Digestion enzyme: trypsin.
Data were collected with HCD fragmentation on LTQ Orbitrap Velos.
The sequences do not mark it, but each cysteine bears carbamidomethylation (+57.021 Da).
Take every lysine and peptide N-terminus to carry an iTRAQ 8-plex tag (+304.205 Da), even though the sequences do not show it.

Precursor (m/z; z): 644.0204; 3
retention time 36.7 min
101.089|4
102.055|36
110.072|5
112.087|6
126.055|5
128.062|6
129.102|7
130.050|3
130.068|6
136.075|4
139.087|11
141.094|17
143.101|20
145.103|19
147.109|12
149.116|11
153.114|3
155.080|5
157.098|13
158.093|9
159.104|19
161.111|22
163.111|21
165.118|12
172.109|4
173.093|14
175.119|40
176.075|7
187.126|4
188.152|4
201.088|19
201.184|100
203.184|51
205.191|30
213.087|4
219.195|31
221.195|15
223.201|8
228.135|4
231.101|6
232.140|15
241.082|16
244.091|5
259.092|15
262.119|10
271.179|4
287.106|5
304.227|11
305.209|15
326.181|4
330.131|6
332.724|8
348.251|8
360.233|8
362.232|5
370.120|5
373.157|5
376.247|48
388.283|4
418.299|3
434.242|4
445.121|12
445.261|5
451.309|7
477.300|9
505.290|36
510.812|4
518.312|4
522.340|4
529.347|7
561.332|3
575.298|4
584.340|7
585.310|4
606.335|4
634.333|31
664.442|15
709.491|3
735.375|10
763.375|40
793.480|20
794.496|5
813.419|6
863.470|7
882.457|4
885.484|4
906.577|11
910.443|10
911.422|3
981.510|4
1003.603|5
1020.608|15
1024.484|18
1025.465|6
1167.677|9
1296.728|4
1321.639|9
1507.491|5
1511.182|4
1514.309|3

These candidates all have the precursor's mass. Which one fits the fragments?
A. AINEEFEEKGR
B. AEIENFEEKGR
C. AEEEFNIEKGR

C
Match counts for b and y ions: 6 for A, 7 for B and 17 for C.

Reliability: very high
Fragment annotation:
  376.25 b1
  763.38 b4
  175.12 y1
  102.06 E immonium
  505.29 b2
  634.33 b3
  793.48 y4
  1024.48 b6
  664.44 y3
  1020.61 y6
  305.21 whole tag
  232.14 y2
  906.58 y5
  910.44 b5
  735.38 a4
  158.09 y1-NH3
  477.30 a2
  1167.68 y7
  348.25 a1
  332.72 y3(2+)
  584.34 y7(2+)
  112.09 R-NH3 immonium
  794.50 y4 iso1
  510.81 y6(2+)
  606.34 a3
  882.46 a5
  1296.73 y8